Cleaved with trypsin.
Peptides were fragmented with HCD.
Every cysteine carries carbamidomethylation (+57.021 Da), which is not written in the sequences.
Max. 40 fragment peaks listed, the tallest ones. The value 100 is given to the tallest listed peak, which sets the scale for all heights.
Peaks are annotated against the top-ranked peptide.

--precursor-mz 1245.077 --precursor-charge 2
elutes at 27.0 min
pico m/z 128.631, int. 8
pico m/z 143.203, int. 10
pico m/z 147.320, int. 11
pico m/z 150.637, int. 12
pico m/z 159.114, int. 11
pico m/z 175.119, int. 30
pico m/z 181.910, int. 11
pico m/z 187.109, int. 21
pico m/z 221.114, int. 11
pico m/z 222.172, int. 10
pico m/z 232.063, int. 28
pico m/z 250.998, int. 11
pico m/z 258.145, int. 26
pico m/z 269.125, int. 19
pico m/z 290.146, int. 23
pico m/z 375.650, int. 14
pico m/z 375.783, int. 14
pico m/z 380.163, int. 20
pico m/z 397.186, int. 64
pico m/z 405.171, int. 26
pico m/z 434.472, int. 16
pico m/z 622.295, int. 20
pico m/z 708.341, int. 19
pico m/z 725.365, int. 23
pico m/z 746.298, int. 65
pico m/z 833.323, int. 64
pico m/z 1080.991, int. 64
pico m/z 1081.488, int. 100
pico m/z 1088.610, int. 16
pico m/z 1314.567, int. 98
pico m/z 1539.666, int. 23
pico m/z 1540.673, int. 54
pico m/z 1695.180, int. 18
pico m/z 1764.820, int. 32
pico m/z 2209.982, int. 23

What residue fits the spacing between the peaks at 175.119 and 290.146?
Between the peaks lies a gap of 115.027, matching aspartate (D), for which the residue mass is 115.027.

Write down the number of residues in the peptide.
Peptide length = 23 residues.

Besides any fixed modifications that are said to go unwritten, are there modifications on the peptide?
No reportable modification.

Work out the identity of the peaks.
m/z 1081.488: y19++ iso1
m/z 1314.567: y11
m/z 746.298: y6
m/z 833.323: y7
m/z 397.186: PGNQ internal
m/z 1080.991: y19++
m/z 175.119: y1
m/z 405.171: y3
m/z 258.145: b3
m/z 1539.666: y13
m/z 290.146: y2
m/z 725.365: b8
m/z 187.109: b2
m/z 622.295: PGNQPQ internal
m/z 269.125: PGN internal
m/z 708.341: b8-NH3
m/z 159.114: a2

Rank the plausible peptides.
SVAAPGNQPQPQPQQQSPEDDDR, high

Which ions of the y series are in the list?
y1, y2, y3, y6, y7, y11, y13 and y19.

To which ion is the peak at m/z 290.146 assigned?
The annotation at m/z 290.146 is y2, which stands for the last 2 residues (DR), charge 1+.

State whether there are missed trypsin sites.
Missed sites: 0.